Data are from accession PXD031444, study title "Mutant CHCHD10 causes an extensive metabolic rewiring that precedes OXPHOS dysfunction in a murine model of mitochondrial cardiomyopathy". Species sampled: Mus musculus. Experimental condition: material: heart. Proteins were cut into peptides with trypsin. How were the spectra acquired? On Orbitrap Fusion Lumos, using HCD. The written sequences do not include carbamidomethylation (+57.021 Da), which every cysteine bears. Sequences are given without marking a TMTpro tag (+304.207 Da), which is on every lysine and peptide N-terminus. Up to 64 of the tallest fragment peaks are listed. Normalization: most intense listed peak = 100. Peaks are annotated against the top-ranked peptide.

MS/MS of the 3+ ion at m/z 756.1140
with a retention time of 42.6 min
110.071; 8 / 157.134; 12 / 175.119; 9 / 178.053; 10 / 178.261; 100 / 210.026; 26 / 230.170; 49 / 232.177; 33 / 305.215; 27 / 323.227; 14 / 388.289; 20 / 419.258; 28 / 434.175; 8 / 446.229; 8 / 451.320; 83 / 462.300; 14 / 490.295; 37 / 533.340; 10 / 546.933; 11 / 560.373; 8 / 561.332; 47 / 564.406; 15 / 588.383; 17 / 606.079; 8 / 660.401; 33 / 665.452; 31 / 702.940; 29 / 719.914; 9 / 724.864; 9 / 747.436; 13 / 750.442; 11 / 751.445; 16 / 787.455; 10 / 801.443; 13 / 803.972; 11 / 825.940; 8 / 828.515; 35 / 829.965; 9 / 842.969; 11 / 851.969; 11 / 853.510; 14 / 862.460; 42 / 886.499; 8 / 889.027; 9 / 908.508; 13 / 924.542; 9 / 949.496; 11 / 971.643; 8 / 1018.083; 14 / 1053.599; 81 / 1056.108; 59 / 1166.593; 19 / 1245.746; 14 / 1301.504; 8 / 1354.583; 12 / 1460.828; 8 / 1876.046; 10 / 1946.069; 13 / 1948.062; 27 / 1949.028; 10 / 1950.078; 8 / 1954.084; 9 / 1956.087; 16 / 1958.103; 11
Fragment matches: [(451.320, "y1"), (564.406, "y2"), (665.452, "y3"), (828.515, "y4"), (702.940, "y7++"), (803.972, "y9++"), (853.510, "y10++"), (889.027, "y11++"), (924.542, "y12++"), (419.258, "b1"), (490.295, "b2"), (561.332, "b3"), (660.401, "b4"), (747.436, "b5"), (862.460, "b6"), (949.496, "b7"), (719.914, "b9++"), (801.443, "b10++"), (851.969, "b11++"), (908.508, "b12++"), (751.445, "y8-H2O++"), (842.969, "b11-H2O++"), (462.300, "a2"), (533.340, "a3"), (750.442, "precursor-NH3+++"), (305.215, "intact tag")]
Candidate peptides:
  NAAVSDSGKYTIK, 0.99
Modified residues: only the fixed ones
Mass error: +2.3 ppm
Share of listed intensity explained: 45%
Cleavages seen: 11 of 12
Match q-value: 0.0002
Measured neutral mass: 2265.320 Da